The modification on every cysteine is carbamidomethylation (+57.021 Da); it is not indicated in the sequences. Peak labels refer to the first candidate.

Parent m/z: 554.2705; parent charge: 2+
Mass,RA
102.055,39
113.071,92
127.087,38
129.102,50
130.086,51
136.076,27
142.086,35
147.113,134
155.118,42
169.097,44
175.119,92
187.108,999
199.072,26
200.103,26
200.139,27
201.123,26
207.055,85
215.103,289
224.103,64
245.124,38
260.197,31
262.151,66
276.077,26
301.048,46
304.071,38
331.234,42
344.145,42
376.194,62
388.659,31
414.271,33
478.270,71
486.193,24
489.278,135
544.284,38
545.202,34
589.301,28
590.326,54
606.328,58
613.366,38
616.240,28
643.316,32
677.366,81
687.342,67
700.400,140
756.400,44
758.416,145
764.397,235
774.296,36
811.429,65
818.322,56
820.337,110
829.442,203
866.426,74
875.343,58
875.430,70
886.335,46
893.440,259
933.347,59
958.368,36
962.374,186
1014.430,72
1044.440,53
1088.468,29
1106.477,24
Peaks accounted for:
mz,ion
147.113,y1 +K
260.197,y2 +L
331.234,y3 +A
478.270,y4 +M(+15.99)
606.328,y5 +Q
677.366,y6 +A
764.397,y7 +S
893.440,y8 +E
215.103,b2 +DV
344.145,b3 +E
129.102,y1-18
130.086,y1-17
414.271,y4-64
589.301,y5-17
613.366,y6-64
700.400,y7-64
829.442,y8-64
875.430,y8-18
187.108,a2
200.103,internal AQ
102.055,immonium E
Hits:
#1 DVESAQM(+15.99)ALK, 0.99
Modified residues: oxidation on M7 | Chemical formula: C45H78N12O18S | Monoisotopic mass: 1106.5278 Da | Backbone bonds with an ion: 8 of 9 | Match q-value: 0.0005

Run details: The sample is from Nicotiana benthamiana. The sample: material: leaf; extract: streptavidin-enriched biotinylated proteins; treatment: biotin labelling; method: Q Exactive HF, top7; pooled peak list. Digestion enzyme: trypsin. Processing: isotope clusters collapsed and converted to charge 1; other peaks left as measured.